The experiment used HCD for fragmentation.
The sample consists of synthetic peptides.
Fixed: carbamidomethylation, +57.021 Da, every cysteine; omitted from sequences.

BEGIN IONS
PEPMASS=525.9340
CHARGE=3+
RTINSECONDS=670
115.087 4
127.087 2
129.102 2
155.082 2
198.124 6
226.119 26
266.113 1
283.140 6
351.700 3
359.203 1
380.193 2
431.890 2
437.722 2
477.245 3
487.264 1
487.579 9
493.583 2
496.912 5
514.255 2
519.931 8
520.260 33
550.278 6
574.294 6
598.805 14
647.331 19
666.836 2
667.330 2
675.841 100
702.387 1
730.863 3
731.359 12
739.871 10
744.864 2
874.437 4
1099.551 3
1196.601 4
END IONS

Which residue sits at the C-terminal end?
Arginine (R)

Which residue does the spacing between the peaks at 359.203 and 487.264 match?
The step is 128.061; glutamine (Q) has residue mass 128.059 and matches it.

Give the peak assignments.
359.203	y3 +SPR
487.264	y4 +Q
702.387	y6 +KS
351.700	y6++
874.437	y8 +GD
437.722	y8++
1099.551	y10 +PQ
550.278	y10++
1196.601	y11 +P
598.805	y11++
647.331	y12++ +P
431.890	y12+++
675.841	y13++ +G
739.871	y14++ +Q
493.583	y14+++
226.119	b2 +PQ
283.140	b3 +G
380.193	b4 +P
477.245	b5 +P
574.294	b6 +P
666.836	y13-H2O++
667.330	y13-NH3++
730.863	y14-H2O++
731.359	y14-NH3++
266.113	b3-NH3
198.124	a2
519.931	precursor-H2O+++
520.260	precursor-NH3+++
127.087	int. GP-CO
155.082	int. GP

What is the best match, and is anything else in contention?
1) PQGPPPQGDKSQSPR: 99%